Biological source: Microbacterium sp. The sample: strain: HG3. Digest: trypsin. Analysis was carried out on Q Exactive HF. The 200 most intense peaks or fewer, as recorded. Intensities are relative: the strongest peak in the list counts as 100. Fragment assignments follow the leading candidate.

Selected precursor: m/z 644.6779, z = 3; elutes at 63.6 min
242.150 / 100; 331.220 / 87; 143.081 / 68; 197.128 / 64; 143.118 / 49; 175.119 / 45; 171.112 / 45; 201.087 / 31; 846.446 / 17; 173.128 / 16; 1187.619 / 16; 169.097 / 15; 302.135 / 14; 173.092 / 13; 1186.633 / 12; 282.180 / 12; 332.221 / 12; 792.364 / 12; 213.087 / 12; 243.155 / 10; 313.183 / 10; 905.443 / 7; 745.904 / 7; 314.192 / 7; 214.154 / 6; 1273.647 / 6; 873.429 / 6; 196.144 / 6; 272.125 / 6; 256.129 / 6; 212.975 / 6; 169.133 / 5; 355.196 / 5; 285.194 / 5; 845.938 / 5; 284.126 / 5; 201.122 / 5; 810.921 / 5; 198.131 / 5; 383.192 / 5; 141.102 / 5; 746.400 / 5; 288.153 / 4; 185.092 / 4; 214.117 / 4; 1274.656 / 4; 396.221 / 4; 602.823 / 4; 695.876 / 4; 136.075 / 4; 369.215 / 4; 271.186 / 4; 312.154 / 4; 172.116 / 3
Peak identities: 136.075 (imm(Y)), 141.102 (int PA-CO), 143.081 (b2), 143.118 (int AV-CO), 169.097 (int PA), 171.112 (int AV), 172.116 (int AV isotope), 173.092 (int AE-CO), 173.128 (int TV-CO), 175.119 (y1), 185.092 (int SP), 201.087 (int AE), 201.122 (int TV), 214.154 (a3), 242.150 (b3), 243.155 (b3 isotope), 256.129 (int SPA), 282.180 (int PAL), 284.126 (int AET-H2O), 285.194 (a4), 288.153 (int TVS), 302.135 (int AET), 313.183 (b4), 314.192 (y2-NH3), 331.220 (y2), 332.221 (y2 isotope), 355.196 (int VSPA), 369.215 (int SPAL), 745.904 (y13²⁺), 746.400 (y13²⁺ isotope), 792.364 (y6-NH3), 845.938 (y15²⁺), 905.443 (y7-NH3), 1273.647 (y11-NH3), 1274.656 (y11-NH3 isotope)
Peptide matches:
#1 AAVAETVSPALLAEYDRR, probable
Mods: none | Molecular formula: C84H138N24O28 | Calculated mass: 1931.0112 Da | Mass error: +0.3 ppm | Intensity explained: 77% | Backbone bonds with an ion: 6 of 17 | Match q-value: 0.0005 | Observed mass: 1931.012 Da